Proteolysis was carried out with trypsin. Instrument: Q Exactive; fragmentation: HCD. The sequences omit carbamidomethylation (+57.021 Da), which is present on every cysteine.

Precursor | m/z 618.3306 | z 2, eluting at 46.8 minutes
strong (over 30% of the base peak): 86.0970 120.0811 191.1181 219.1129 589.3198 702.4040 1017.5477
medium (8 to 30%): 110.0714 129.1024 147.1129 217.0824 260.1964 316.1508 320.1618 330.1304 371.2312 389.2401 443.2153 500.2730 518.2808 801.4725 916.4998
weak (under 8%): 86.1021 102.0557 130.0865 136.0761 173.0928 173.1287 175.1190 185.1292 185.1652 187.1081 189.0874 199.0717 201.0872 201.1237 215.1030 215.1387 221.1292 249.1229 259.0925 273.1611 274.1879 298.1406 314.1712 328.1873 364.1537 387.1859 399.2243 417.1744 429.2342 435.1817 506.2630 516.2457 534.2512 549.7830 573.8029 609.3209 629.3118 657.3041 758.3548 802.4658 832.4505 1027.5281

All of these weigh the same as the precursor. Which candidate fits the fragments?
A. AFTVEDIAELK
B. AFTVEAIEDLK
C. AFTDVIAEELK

AFTDVIAEELK, option C.

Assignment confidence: 99%
Matched peaks:
m/z 86.0970: Imm-L/I
m/z 102.0557: Imm-E
m/z 120.0811: Imm-F
m/z 129.1024: y1-H2O
m/z 130.0865: y1-NH3
m/z 147.1129: y1
m/z 173.0928: int. AE-CO
m/z 185.1292: int. IA
m/z 187.1081: int. DV-CO
m/z 189.0874: int. TD-CO
m/z 191.1181: a2
m/z 199.0717: int. TD-H2O
m/z 201.0872: int. AE
m/z 215.1030: int. DV
m/z 217.0824: int. TD
m/z 219.1129: b2
m/z 221.1292: int. FT-CO
m/z 249.1229: int. FT
m/z 259.0925: int. EE
m/z 260.1964: y2
m/z 298.1406: int. TDV-H2O
m/z 314.1712: int. IAE
m/z 316.1508: int. TDV
m/z 320.1618: b3
m/z 328.1873: int. DVI
m/z 330.1304: int. AEE
m/z 364.1537: int. FTD
m/z 371.2312: y3-H2O
m/z 389.2401: y3
m/z 399.2243: int. DVIA
m/z 417.1744: b4-H2O
m/z 429.2342: int. TDVI
m/z 443.2153: int. IAEE
m/z 500.2730: y4-H2O
m/z 506.2630: a5
m/z 516.2457: b5-H2O
m/z 518.2808: y4
m/z 534.2512: b5
m/z 573.8029: y10-H2O++
m/z 589.3198: y5
m/z 609.3209: parent-H2O++
m/z 702.4040: y6
m/z 801.4725: y7
m/z 916.4998: y8
m/z 1017.5477: y9